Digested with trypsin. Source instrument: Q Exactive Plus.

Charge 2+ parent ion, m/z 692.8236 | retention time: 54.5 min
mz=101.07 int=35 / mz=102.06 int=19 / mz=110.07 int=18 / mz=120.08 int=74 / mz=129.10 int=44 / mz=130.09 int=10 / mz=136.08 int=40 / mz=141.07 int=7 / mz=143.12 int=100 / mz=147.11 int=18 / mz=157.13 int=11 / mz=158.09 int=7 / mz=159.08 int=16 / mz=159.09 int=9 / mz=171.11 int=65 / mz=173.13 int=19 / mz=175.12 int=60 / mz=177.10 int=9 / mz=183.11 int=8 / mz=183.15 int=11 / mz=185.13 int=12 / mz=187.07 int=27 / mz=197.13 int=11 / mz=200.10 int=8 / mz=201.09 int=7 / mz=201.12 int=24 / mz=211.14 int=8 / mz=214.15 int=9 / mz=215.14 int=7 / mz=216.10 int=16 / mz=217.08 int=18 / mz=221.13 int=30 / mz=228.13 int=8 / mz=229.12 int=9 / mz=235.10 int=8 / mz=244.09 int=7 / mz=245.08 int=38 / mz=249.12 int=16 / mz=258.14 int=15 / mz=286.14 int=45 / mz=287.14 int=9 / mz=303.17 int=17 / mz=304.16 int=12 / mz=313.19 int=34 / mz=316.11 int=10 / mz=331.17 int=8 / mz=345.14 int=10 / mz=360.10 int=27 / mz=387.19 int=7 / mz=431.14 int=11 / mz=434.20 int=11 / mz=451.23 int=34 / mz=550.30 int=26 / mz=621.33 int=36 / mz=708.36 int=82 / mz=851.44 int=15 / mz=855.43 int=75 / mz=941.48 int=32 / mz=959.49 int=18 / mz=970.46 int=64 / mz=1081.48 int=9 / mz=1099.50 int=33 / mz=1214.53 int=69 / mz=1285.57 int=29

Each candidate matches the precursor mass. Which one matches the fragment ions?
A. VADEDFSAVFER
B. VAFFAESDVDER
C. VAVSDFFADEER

The peptide is VADEDFSAVFER (A). A count of matched b and y ions gives 14 for A, 6 for B and 6 for C.

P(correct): 99%
Explained peaks:
- 102.06: immonium E
- 120.08: immonium F
- 141.07: int SA-18
- 143.12: a2
- 158.09: y1-17
- 159.08: int SA
- 171.11: b2
- 175.12: y1
- 187.07: int AD
- 217.08: int DE-28
- 235.10: int FS
- 245.08: int DE
- 258.14: a3
- 286.14: b3
- 287.14: y2-17
- 304.16: y2
- 316.11: int ADE
- 360.10: int DED
- 431.14: int ADED
- 434.20: y3-17
- 451.23: y3
- 550.30: y4
- 621.33: y5
- 708.36: y6
- 855.43: y7
- 970.46: y8
- 1081.48: b10
- 1099.50: y9
- 1214.53: y10
- 1285.57: y11